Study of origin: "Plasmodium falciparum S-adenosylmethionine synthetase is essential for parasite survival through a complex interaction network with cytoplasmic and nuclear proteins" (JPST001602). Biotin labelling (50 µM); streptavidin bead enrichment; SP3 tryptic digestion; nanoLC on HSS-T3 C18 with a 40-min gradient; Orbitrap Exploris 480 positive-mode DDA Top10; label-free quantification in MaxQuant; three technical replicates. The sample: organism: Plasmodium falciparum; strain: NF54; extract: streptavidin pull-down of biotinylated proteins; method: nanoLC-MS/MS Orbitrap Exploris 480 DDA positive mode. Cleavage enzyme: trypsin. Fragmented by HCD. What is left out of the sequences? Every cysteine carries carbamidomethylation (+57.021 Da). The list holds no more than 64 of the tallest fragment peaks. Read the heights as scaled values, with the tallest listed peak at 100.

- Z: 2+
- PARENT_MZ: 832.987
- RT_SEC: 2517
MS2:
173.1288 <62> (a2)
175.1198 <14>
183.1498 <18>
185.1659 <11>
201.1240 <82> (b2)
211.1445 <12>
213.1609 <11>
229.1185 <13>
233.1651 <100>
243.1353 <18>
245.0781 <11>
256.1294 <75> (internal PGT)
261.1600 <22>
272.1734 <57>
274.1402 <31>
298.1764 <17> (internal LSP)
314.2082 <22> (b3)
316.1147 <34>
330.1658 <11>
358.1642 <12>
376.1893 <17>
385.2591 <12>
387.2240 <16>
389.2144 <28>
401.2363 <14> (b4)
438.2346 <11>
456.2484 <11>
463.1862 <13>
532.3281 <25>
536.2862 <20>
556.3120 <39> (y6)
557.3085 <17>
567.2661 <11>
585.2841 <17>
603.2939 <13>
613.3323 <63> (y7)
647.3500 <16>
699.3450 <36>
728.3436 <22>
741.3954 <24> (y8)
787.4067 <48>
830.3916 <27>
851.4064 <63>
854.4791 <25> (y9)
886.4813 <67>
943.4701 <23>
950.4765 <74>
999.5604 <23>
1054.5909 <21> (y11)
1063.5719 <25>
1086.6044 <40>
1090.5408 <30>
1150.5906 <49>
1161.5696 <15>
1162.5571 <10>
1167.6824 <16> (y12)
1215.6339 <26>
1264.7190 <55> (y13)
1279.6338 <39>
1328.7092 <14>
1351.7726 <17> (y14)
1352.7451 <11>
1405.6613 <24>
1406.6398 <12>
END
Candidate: SLLSPLSLIQGPPGTGK (very high, 99%)
Modified residues: none
Theoretical neutral mass: 1663.9509 Da
Share of listed intensity explained: 29%
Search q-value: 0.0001
Neutral mass: 1663.959 Da
Order not shown by the fragments: S1-L2, S7-L8, P12-K17
Apparently also in the isolation window: SSVLESIVGM[+15.9949]DFLPR, charge 2, m/z 833.43; its peaks: y1 175.12, y2 272.17, b3 274.14, y3 385.26, b4 387.22, y4 532.33, y5 647.35, y7 851.41, y8 950.48, y10 1150.59, y11 1279.63